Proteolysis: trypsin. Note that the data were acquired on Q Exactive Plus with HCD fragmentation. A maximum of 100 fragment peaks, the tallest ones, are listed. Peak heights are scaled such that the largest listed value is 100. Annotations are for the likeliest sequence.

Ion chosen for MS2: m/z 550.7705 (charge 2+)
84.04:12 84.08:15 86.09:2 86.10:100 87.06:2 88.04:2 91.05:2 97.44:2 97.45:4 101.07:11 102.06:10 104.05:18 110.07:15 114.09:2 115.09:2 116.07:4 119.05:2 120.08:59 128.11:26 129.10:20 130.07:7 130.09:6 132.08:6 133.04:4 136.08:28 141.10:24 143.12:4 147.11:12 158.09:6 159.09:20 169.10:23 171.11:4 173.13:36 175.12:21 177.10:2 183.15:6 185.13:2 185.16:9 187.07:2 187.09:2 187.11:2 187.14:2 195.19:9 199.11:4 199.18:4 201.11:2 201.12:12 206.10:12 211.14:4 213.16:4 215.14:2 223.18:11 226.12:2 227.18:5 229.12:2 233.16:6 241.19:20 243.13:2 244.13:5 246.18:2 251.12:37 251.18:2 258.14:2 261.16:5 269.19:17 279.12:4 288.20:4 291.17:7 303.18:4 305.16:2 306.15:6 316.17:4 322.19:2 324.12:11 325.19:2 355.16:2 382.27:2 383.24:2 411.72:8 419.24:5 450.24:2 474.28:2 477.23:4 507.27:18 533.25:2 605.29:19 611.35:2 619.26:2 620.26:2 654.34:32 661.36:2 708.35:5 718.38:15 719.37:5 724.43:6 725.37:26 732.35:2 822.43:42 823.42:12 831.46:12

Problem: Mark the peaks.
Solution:
y1 +R	175.12
y3 +GA	303.18
y4 +F	450.24
y5 +G	507.27
y6 +F	654.34
y7 +A	725.37
y8 +P	822.43
y8^2+	411.72
b2 +MF	279.12
y1-NH3	158.09
y7-NH3	708.35
a2	251.12
int. FPA	316.17
imm. M	104.05
imm. F	120.08

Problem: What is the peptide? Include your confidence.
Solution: MFPAFGFGAR (secure, 99%)

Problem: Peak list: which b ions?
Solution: b2.

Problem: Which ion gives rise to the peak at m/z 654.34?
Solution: That's y6 at m/z 654.34, in other words the last 6 residues (FGFGAR), charge 1+.

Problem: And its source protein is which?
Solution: Copine-4 (Cpne4, Q8BLR2), residues 357 to 366.

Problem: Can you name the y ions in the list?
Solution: y1, y3, y4, y5, y6, y7 and y8.